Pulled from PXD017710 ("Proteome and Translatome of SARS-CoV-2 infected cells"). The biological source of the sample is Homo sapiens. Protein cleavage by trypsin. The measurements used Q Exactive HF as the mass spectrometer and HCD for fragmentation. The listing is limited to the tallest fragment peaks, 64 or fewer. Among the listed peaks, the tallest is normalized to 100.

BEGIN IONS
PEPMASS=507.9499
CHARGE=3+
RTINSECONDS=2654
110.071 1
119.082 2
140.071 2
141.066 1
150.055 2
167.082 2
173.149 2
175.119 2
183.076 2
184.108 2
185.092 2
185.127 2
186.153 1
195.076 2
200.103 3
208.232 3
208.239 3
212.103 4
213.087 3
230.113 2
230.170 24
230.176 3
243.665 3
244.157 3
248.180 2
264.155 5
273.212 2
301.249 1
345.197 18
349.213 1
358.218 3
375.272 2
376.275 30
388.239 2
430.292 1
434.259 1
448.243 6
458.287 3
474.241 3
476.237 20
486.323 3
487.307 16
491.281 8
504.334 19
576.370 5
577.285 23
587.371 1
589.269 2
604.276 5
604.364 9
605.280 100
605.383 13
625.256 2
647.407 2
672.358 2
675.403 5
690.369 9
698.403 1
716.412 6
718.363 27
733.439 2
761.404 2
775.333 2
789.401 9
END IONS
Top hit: (+229.16)-DMEIAQTQK(+229.16)
Estimated confidence: very strong
Error: +0.3 ppm | Species: Homo sapiens | Residues the ladder does not order: none
Fragment assignments:
* 605.280 = b3
* 376.275 = y1
* 718.363 = b4
* 230.170 = cleaved tag
* 577.285 = a3
* 476.237 = b2
* 504.334 = y2
* 345.197 = b1
* 487.307 = y2-17
* 605.383 = y3
* 789.401 = b5
* 690.369 = a4
* 448.243 = a2
* 716.412 = y4-17
* 212.103 = internal-QT-18
* 200.103 = internal-AQ
* 244.157 = y2-17^2+
* 358.218 = y4-18^2+
* 486.323 = y2-18
* 761.404 = a5
* 733.439 = y4
* 230.113 = internal-QT
* 185.127 = internal-IA
* 587.371 = y3-18
Looks chimeric with: (+229.16)-FGGLAAGEDNGQR [z=3] - y1 175.119, b2 434.259, y4 474.241, b3 491.281, y5 589.269, b4 604.364, b5 675.403, y7 775.333